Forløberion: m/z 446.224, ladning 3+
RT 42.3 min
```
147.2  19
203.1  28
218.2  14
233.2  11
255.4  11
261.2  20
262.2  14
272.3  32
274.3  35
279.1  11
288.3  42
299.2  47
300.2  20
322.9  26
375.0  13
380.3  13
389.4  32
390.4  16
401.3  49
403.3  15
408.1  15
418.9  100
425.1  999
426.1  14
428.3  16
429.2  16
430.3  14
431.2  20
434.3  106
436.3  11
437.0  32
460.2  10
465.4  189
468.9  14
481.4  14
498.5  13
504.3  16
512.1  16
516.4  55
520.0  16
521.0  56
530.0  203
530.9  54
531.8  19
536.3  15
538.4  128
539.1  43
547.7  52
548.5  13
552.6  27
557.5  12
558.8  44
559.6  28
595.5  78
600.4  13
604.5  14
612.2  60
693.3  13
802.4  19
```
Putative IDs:
1. M[+15.9949]MEGLDKDIIR (confidence 0.80)
2. MM[+15.9949]EGLDKDIIR (confidence 0.20)
Ions assigned, assuming the first: b2-18 at 261.2 | y2 at 288.3 | y5^2+ at 322.9 | y3 at 401.3 | y7^2+ at 437.0 | y8^2+ at 465.4 | y4 at 516.4 | y9^2+ at 530.0 | y10^2+ at 595.5

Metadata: Sample organism: Magallana gigas. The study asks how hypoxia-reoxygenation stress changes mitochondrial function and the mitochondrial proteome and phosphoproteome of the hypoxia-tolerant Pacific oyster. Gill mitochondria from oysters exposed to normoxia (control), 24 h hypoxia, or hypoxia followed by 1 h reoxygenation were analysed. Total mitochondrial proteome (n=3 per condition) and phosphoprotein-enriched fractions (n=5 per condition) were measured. Experimental condition: material: gill mitochondria. The digest was prepared with trypsin. Peptide fragmentation: CID. Fragments were measured at unit resolution, so match them within 0.5 m/z.